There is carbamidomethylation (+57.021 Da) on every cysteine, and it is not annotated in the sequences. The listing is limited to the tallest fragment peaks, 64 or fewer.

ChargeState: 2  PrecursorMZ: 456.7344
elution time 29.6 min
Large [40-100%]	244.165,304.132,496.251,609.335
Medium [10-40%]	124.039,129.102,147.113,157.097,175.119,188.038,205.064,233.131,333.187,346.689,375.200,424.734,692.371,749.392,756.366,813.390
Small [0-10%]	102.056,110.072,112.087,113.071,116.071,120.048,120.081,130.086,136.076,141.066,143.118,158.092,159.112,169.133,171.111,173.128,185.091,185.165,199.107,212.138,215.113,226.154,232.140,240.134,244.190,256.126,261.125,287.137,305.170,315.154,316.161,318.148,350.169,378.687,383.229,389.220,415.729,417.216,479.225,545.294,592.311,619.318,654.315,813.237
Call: VGM(+15.99)IYTGR
Assignment confidence: almost certain
Mods: oxidation on M3; Calculated mass: 911.4535 Da; Precursor error: +0.8 ppm; Intensity explained: 74%; Bond coverage: 7 of 7; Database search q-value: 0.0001; Measured neutral mass: 911.454 Da
Explained peaks: y4 496.251, y5 609.335, b3 304.132, y7-CH4SO 749.392, y7 813.390, precursor-CH4SO^2 424.734, y3 333.187, a2 129.102, y6-CH4SO^2 346.689, internal-GM(+15.99) 205.064, b2 157.097, internal-M(+15.99)I-CO 233.131, y1 175.119, y6-CH4SO 692.371, y6 756.366, imm(Y) 136.076, y6^2 378.687, y2 232.140, b3-CH4SO 240.134, internal-M(+15.99)I 261.125, y1-NH3 158.092, internal-GM(+15.99)I 318.148, y3-NH3 316.161, a4 389.220, y2-NH3 215.113, imm(R-NH3) 112.087, y5-NH3 592.311, b4 417.216, y5^2 305.170, y4-NH3 479.225

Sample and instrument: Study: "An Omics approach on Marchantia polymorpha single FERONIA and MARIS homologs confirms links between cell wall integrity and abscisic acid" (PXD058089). The material is from Marchantia polymorpha. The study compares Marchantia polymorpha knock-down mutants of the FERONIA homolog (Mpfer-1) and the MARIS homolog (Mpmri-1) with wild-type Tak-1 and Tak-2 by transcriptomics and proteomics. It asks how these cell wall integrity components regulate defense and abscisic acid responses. Conditions of this sample: run type: fraction series; material: thallus with rhizoids; pooled conditions: Tak-1, Tak-2, Mpfer-1, Mpmri-1; extract: strong cation exchange fractionation; fraction: SCX fraction 7. Digestion enzyme: trypsin. Note that the data were acquired on Q Exactive Plus with HCD fragmentation.